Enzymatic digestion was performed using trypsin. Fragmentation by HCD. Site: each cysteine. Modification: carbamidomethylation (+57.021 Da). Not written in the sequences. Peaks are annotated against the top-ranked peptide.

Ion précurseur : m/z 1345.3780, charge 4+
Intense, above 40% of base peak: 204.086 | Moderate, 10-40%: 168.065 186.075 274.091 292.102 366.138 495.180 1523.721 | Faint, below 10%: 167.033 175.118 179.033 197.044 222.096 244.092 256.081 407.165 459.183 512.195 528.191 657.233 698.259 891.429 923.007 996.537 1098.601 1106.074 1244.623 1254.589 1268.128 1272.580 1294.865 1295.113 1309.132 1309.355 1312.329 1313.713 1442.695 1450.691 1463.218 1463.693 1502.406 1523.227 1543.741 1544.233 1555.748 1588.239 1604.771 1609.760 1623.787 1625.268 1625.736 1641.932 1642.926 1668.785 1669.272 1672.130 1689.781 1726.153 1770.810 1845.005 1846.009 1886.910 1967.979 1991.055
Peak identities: none made
Best match: no confident match